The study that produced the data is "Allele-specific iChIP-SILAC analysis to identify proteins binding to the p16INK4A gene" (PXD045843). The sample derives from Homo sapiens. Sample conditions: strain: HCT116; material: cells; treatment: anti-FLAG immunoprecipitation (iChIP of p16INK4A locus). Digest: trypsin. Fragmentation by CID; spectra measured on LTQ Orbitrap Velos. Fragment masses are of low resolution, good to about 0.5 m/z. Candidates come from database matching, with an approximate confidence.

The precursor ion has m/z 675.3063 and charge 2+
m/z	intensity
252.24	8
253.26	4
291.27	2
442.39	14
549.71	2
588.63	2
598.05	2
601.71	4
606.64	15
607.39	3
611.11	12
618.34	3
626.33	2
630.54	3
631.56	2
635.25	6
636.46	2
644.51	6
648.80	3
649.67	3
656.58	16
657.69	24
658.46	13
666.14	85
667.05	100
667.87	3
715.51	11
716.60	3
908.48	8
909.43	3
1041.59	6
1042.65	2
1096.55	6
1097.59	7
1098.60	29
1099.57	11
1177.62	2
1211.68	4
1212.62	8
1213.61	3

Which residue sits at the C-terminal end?
Arginine, written R.

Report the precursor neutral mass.
1348.598 Da, i.e. (m/z − 1.00728) × 2.

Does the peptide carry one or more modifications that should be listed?
Yes. Present: a heavy SILAC label on R13.

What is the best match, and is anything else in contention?
* HNGPNDASDGTVR[Label:13C(6)15N(4)] - 99%

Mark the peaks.
252.24	b2
291.27	b3-H2O
442.39	y4
618.34	b6-NH3
626.33	y6-H2O
635.25	b6
644.51	y6
666.14	prec-H2O^2
715.51	y7
716.60	y7 M+1
908.48	b9
909.43	b9 M+1
1041.59	y10
1042.65	y10 M+1
1098.60	y11
1099.57	y11 M+1
1212.62	y12
1213.61	y12 M+1

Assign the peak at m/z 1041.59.
It is y10 at m/z 1041.59: the last 10 residues (PNDASDGTVR), charge 1+.

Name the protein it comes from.
Heterogeneous nuclear ribonucleoprotein H3 (HNRNPH3, P31942), residues 7 to 19.